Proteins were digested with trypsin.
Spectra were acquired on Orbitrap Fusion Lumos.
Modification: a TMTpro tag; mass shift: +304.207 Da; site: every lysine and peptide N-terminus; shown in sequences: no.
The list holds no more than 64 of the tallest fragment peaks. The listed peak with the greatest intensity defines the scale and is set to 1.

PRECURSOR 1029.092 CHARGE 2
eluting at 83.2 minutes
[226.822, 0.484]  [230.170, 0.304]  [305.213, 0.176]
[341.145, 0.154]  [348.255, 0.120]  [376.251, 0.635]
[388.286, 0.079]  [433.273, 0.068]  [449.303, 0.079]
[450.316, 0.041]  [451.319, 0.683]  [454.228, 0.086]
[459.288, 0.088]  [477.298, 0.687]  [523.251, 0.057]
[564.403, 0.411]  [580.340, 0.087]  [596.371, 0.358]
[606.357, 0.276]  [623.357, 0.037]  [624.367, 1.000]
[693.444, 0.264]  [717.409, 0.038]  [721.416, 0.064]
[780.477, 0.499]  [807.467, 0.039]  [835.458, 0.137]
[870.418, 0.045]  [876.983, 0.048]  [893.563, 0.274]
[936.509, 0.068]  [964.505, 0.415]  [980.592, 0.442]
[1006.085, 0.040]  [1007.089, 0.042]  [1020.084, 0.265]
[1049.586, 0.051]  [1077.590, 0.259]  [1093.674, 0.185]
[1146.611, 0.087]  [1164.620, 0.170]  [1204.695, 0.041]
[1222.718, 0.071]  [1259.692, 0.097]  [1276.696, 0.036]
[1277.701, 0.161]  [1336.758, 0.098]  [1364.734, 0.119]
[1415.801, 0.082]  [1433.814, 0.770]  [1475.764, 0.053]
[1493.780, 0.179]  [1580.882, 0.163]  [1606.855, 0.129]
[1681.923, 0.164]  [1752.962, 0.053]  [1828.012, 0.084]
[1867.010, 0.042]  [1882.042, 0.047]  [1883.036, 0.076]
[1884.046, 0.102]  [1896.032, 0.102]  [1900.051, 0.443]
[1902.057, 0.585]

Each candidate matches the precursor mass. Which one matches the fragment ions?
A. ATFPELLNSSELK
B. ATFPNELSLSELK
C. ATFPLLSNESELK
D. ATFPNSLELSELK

Which one? B, ATFPNELSLSELK. Matched b and y ions per candidate: 17 for A, 25 for B, 17 for C and 21 for D.

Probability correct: 0.99
Peaks accounted for:
305.21 → intact tag
341.15 → PNE internal
348.26 → a1
376.25 → b1
449.30 → a2
451.32 → y1
454.23 → PNEL internal
459.29 → b2-H2O
477.30 → b2
564.40 → y2
596.37 → a3
606.36 → b3-H2O
624.37 → b3
693.44 → y3
717.41 → y10^2
721.42 → b4
780.48 → y4
807.47 → a5
835.46 → b5
893.56 → y5
936.51 → a6
964.51 → b6
980.59 → y6
1020.08 → p-H2O^2
1049.59 → a7
1077.59 → b7
1093.67 → y7
1146.61 → b8-H2O
1164.62 → b8
1222.72 → y8
1259.69 → b9-H2O
1277.70 → b9
1336.76 → y9
1364.73 → b10
1415.80 → y10-H2O
1433.81 → y10
1475.76 → b11-H2O
1493.78 → b11
1580.88 → y11
1606.86 → b12
1681.92 → y12